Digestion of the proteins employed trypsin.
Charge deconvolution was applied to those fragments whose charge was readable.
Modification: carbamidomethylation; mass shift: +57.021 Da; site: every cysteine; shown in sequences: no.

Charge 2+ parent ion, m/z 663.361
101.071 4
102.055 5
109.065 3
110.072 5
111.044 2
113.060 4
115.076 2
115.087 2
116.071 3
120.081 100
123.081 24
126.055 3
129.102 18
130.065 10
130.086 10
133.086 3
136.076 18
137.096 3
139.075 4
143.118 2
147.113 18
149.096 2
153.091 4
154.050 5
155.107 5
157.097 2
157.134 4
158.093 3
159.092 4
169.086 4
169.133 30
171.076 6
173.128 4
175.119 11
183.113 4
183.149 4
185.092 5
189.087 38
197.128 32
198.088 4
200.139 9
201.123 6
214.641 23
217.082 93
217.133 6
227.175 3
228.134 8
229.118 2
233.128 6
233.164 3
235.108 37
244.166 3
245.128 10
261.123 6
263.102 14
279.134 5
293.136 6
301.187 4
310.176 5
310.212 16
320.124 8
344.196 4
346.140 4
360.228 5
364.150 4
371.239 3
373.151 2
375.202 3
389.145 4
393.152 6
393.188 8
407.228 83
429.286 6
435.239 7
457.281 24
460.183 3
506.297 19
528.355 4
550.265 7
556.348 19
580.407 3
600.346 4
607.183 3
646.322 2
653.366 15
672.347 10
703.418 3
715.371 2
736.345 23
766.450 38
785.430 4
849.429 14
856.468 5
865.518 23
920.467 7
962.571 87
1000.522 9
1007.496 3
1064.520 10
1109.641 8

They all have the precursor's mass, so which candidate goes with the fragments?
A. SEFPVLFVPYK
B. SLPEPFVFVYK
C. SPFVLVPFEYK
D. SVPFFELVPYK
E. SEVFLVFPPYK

It's A: SEFPVLFVPYK. In terms of matched b and y ions, the counts are 11 for A, 3 for B, 3 for C, 4 for D and 5 for E.

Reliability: 99%
Peaks accounted for: 102.055: immonium E, 120.081: immonium F, 129.102: y1-H2O, 130.086: y1-NH3, 136.076: immonium Y, 147.113: y1, 169.133: int PV-CO, 189.087: a2, 197.128: int PV, 217.082: b2, 217.133: int FP-CO, 233.128: int PY-CO, 245.128: int FP, 261.123: int PY, 310.176: y2, 310.212: int PVL, 344.196: int FPV, 346.140: b3-H2O, 360.228: int VLF, 364.150: b3, 407.228: y3, 457.281: int FPVL, 506.297: y4, 556.348: int PVLFV, 653.366: y5, 766.450: y6, 865.518: y7, 962.571: y8, 1109.641: y9